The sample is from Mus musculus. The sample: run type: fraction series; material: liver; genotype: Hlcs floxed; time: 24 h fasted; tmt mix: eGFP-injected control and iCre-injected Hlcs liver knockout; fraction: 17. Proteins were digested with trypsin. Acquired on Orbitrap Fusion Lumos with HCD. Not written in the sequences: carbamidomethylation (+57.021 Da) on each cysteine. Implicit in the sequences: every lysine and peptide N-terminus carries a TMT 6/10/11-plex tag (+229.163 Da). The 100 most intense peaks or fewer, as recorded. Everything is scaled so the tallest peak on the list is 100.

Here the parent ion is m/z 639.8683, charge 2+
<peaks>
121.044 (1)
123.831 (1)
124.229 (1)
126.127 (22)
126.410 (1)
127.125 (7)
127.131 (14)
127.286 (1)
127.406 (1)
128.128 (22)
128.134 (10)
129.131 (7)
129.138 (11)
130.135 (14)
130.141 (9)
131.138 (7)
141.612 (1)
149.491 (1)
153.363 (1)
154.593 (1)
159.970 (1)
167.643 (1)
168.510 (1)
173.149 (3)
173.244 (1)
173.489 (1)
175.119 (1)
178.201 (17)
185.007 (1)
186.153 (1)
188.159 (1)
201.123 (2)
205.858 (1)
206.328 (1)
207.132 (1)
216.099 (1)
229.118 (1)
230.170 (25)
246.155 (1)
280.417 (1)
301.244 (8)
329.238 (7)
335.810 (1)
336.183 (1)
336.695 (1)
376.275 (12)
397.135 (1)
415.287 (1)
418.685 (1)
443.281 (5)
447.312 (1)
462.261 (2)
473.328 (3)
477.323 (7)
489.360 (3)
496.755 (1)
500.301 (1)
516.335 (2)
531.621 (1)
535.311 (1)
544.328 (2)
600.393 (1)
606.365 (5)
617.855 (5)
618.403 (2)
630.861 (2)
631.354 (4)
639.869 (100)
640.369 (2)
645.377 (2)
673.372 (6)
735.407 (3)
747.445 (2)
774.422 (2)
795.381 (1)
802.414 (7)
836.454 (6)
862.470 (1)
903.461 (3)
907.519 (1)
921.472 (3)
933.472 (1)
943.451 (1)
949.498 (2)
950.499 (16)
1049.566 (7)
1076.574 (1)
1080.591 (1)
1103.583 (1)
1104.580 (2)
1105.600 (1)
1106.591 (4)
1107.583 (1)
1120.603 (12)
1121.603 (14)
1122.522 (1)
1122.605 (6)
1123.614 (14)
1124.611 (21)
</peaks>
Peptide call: VNTEETK (prob. 99%)
Chemical formula: C49[13C]8H97N11[15N]2O19
Share of listed intensity explained: 68%
Bond coverage: 6 of 6
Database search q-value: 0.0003
Protein: Zinc fingers and homeoboxes protein 3 (Zhx3, Q8C0Q2)
Location: 662-668
Protein's organism: Mus musculus
Fragment ions: 126.127 (reporter ion), 127.125 (reporter ion), 127.131 (reporter ion), 128.128 (reporter ion), 128.134 (reporter ion), 129.131 (reporter ion), 129.138 (reporter ion), 130.135 (reporter ion), 130.141 (reporter ion), 131.138 (reporter ion), 230.170 (intact tag), 301.244 (a1), 329.238 (b1), 376.275 (y1), 415.287 (a2), 443.281 (b2), 477.323 (y2), 516.335 (a3), 544.328 (b3), 606.365 (y3), 630.861 (precursor-H2O^2), 631.354 (precursor-NH3^2), 639.869 (precursor^2), 640.369 (precursor^2 M+1), 645.377 (a4), 673.372 (b4), 735.407 (y4), 774.422 (a5), 802.414 (b5), 836.454 (y5), 903.461 (b6), 933.472 (y6-NH3), 950.499 (y6)